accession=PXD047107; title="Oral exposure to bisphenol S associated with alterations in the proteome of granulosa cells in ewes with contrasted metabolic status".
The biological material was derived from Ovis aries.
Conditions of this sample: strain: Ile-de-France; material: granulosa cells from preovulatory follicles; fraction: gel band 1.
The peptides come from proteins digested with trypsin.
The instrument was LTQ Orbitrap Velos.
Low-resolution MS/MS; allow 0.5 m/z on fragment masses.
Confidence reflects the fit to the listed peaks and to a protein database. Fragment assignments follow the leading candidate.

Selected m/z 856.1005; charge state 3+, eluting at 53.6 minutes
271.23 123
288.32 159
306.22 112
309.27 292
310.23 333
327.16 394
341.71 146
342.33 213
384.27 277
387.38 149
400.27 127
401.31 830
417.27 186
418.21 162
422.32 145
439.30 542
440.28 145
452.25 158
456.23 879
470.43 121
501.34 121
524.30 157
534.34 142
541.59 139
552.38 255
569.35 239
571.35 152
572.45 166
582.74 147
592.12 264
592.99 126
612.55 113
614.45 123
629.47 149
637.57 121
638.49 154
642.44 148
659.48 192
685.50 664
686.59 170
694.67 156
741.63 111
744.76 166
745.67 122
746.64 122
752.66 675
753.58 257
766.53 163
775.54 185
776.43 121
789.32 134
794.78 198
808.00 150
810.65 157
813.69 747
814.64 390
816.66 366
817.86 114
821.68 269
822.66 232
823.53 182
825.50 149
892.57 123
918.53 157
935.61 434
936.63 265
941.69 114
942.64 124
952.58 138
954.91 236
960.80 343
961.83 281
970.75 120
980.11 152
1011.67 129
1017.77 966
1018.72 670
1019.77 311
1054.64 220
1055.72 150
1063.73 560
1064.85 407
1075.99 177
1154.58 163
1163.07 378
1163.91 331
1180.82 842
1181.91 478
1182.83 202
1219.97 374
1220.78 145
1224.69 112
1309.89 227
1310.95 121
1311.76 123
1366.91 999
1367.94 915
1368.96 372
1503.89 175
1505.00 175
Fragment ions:
387.38 y3+
685.50 y6+
813.69 y7+
960.80 y8+
1017.77 y9+
1180.82 y10+
1309.89 y11+
1366.91 y12+
1503.89 y13+
752.66 y13++
816.66 y14++
954.91 y16++
1075.99 y18++
1163.07 y19++
1219.97 y20++
417.27 b3+
659.48 b5+
935.61 b7+
1063.73 b8+
629.47 b10++
941.69 b15++
642.44 b5-NH3+
918.53 b7-NH3+
766.53 b12-H2O++
686.59 y6+ 13C
814.64 y7+ 13C
936.63 b7+ 13C
1018.72 y9+ 13C
1064.85 b8+ 13C
1181.91 y10+ 13C
1310.95 y11+ 13C
1367.94 y12+ 13C
1505.00 y13+ 13C
Ranking: {"KNC[Propionamide]ELFEKHGEYGFQNALIVR": "85%"}
PTMs: propionamide on C3 | Molecular formula: C115H176N32O33S | Calculated monoisotopic mass: 2565.2798 Da | Intensity explained: 49% | Backbone bonds with an ion: 14 of 20 | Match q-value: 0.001 | Measured neutral mass: 2565.280 Da | Stretches of unproven order: E4-L5, F6-E7, N16-L18, I19-R21